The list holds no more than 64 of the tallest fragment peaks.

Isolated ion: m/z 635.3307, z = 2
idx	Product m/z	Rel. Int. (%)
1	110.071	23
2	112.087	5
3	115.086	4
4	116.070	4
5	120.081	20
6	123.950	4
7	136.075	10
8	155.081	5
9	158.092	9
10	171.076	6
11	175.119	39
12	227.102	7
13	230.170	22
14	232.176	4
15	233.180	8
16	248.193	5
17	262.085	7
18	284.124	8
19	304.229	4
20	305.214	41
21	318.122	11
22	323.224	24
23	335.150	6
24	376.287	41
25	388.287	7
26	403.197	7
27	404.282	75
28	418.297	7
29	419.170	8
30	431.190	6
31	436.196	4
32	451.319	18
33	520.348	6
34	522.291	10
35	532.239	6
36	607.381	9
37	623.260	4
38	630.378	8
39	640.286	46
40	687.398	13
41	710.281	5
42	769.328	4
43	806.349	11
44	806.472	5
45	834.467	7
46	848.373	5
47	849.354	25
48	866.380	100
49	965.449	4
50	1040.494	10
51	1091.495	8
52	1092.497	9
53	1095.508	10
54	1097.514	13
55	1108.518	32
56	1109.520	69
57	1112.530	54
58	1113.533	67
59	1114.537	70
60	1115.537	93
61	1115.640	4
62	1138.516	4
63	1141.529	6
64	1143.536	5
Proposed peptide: [+304.2071]-VPEGFTC[+57.0215]R
Estimated confidence: almost certain
Formula: C49[13C]7H89N13[15N]2O16S; Precursor mass error: -3.1 ppm; Bond coverage: 7 of 7; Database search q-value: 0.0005; Source protein: Latent-transforming growth factor beta-binding protein 4 (LTBP4, Q8N2S1); Residues: 1551-1558
Assigned peaks:
mz,ion
112.09,immonium R-NH3
120.08,immonium F
158.09,y1-NH3
175.12,y1
284.12,internal PEG
305.21,intact tag
318.12,y2-NH3
335.15,y2
376.29,a1
404.28,b1
419.17,y3-NH3
431.19,internal PEGF
436.20,y3
532.24,internal PEGFT
623.26,y5-NH3
630.38,b3
640.29,y5
687.40,b4
769.33,y6
806.47,a5
834.47,b5
848.37,y7-H2O
849.35,y7-NH3
866.38,y7

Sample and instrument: The origin of the sample is Homo sapiens. The proteins were cleaved with trypsin. Fragmentation was carried out by HCD, with Orbitrap Exploris 480 as the instrument.